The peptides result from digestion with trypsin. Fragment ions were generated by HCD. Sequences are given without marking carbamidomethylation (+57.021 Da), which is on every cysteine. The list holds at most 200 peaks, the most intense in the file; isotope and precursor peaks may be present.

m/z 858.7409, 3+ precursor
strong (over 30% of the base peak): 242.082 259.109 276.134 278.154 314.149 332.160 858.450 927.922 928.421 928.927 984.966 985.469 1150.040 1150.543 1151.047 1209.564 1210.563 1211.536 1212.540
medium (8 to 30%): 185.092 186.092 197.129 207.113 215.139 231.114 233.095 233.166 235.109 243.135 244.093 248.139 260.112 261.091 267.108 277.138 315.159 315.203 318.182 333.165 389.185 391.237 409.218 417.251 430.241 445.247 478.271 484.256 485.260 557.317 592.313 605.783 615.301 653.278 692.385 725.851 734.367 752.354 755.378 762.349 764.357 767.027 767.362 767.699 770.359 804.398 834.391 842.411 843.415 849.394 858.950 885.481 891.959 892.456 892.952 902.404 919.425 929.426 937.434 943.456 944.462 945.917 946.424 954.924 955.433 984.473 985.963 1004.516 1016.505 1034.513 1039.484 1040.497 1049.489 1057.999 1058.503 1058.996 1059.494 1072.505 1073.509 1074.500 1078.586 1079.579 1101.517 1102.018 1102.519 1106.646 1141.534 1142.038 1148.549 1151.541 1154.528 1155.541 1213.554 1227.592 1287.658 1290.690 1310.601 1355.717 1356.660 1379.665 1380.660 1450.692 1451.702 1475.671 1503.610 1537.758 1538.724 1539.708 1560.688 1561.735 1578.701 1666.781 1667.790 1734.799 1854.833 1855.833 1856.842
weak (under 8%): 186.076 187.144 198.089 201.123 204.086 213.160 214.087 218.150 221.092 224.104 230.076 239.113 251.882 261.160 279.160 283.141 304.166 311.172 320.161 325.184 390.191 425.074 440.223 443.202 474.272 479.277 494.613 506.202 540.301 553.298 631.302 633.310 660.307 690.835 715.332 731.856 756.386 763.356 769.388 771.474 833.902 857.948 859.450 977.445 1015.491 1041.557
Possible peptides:
1. FQPSFLGMESAGIHETSYNSIMK [secure]
PTMs: none
Elemental formula: C114H172N28O36S2
Monoisotopic mass: 2573.1930 Da
Mass error: +3.0 ppm
Intensity explained: 53%
Backbone bonds with an ion: 17 of 22
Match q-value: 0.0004
Measured neutral mass: 2573.201 Da
Termini: one end was not made by the enzyme
Peak labels:
278.154  y2
391.237  y3
478.271  y4
592.313  y5
755.378  y6
842.411  y7
943.456  y8
1072.505  y9
1209.564  y10
1379.665  y12
1450.692  y13
725.851  y13^2+
1666.781  y15
833.902  y15^2+
1854.833  y17
927.922  y17^2+
984.473  y18^2+
1057.999  y19^2+
1101.517  y20^2+
1150.040  y21^2+
767.027  y21^3+
276.134  b2
1049.489  y19-NH3^2+
1141.534  y21-NH3^2+
259.109  b2-NH3
248.139  a2
314.149  int(PSF-H2O)
318.182  int(FLG)
332.160  int(PSF)
445.247  int(PSFL)
633.310  int(PSFLGM)
260.112  b2-NH3 isotope
277.138  b2 isotope
279.160  y2 isotope
333.165  int(PSF) isotope
756.386  y6 isotope
767.362  y21^3+ isotope
767.699  y21^3+ 2nd isotope
843.415  y7 isotope
928.421  y17^2+ isotope
928.927  y17^2+ 2nd isotope
929.426  y17^2+ 3rd isotope
944.462  y8 isotope
984.966  y18^2+ isotope
985.469  y18^2+ 2nd isotope
985.963  y18^2+ 3rd isotope
1058.503  y19^2+ isotope
1058.996  y19^2+ 2nd isotope
1059.494  y19^2+ 3rd isotope
1073.509  y9 isotope
1102.018  y20^2+ isotope
1102.519  y20^2+ 2nd isotope
1142.038  y21-NH3^2+ isotope
1150.543  y21^2+ isotope
1151.047  y21^2+ 2nd isotope
1151.541  y21^2+ 3rd isotope
1210.563  y10 isotope
1380.660  y12 isotope
1451.702  y13 isotope
1667.790  y15 isotope
1855.833  y17 isotope
1856.842  y17 2nd isotope